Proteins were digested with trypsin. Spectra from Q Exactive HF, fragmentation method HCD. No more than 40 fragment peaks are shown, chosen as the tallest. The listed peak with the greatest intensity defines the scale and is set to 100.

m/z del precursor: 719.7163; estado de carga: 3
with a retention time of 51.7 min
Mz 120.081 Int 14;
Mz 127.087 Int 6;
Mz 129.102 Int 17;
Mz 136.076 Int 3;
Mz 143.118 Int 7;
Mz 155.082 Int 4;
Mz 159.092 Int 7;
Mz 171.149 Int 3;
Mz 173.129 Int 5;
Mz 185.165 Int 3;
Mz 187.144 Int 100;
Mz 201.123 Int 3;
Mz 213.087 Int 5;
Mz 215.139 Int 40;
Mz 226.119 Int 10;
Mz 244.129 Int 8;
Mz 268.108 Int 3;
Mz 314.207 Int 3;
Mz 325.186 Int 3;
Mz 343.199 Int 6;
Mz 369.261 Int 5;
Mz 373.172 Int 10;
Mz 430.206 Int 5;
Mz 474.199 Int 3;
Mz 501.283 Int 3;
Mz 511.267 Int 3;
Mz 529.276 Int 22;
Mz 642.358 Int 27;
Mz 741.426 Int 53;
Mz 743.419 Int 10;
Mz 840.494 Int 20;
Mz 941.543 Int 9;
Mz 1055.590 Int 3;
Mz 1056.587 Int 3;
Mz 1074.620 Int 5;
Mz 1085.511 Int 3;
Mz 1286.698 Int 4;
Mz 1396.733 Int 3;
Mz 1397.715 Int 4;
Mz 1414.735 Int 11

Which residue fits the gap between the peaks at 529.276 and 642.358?
The residue mass of leucine or isoleucine (L/I) is 113.084, which matches the gap of 113.082.

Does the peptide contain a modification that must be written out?
None.

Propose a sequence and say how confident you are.
TLVDKWPDFNTVVIRPQE, probability 99%

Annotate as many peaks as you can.
187.144 [a(2)]; 741.426 [y(6)]; 215.139 [b(2)]; 642.358 [y(5)]; 529.276 [y(4)]; 840.494 [y(7)]; 120.081 [immonium F]; 1414.735 [y(12)]; 373.172 [y(3)]; 226.119 [PQ internal]; 941.543 [y(8)]; 244.129 [DK internal]; 159.092 [immonium W]; 343.199 [VDK internal]; 213.087 [PD internal]; 369.261 [VIR internal]; 173.129 [TV-CO internal]; 430.206 [DKW internal]; 1397.715 [y(12)-NH3]; 314.207 [b(3)]; 474.199 [PDFN internal]; 511.267 [y(4)-H2O]; 1056.587 [y(9) 13C]; 201.123 [TV internal]; 1396.733 [y(12)-H2O]; 1055.590 [y(9)]

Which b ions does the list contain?
b2 and b3.